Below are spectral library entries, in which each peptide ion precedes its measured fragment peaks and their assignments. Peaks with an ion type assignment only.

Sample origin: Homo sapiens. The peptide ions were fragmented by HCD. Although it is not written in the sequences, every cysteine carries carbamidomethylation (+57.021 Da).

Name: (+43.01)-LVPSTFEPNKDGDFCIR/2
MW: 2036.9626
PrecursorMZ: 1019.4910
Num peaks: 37
120.081 10 F immonium
129.102 20 a1
157.097 27 b1
175.119 17 y1
185.092 6 internal PS
212.104 3 internal PN
249.124 5 internal TF
256.166 11 b2
268.129 18 internal PST-18
286.140 10 internal PST
288.204 3 y2
340.199 4 internal PNK
433.207 6 internal PSTF
562.251 15 internal PSTFE
595.302 22 y4
611.286 13 y10^2
666.804 3 y11-18^2
749.343 5 y12^2
767.351 28 y6
799.865 8 y13^2
843.385 12 y14^2
882.378 8 y7
882.905 11 y15-18^2
891.909 77 y15^2
932.441 3 b16^2
941.442 16 y16^2
1010.465 8 y8
1124.516 9 y9
1204.543 6 y10-17
1221.568 100 y10
1350.611 21 y11
1497.679 16 y12
1598.731 7 y13
1685.758 14 y14
1764.790 3 y15-18
1765.786 4 y15-17
1782.810 60 y15
Estimated confidence: 99%

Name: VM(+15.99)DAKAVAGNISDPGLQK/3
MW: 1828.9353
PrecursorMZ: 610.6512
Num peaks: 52
129.101 9 y1-18
143.118 2 internal AV-28
147.112 4 y1
155.079 2 internal PG
171.112 2 internal AV
200.138 5 internal AK
247.109 9 b2
257.160 4 y2-18
258.144 5 y2-17
263.068 2 internal M(+15.99)D
271.667 6 y5^2
275.170 9 y2
362.132 4 b3
366.190 2 b7^2
386.201 4 internal DAKA
388.255 3 y3
396.222 4 internal PGLQ
430.219 5 b9^2
433.174 6 b4
445.279 4 y4
478.726 13 b10-17^2
487.240 14 b10^2
525.298 3 y5-17
542.327 100 y5
543.776 4 b11^2
561.260 2 b5
568.307 2 b6-64
578.776 2 b12-17^2
604.654 2 parent-18^3
632.305 7 b6
644.817 2 b13^2
657.353 15 y6
667.375 2 b7-64
727.368 4 y7-17
731.376 8 b7
734.917 2 y15^2
744.384 68 y7
784.397 2 b8-18
792.420 4 y16^2
795.434 2 b9-64
802.412 7 b8
857.473 13 y8
859.427 8 b9
865.939 6 y17^2
956.440 4 b10-17
971.512 4 y9
973.470 28 b10
1028.533 7 y10
1082.559 2 y11-17
1099.570 8 y11
1269.692 2 y13
1271.603 1 b13-17
Estimated confidence: 99%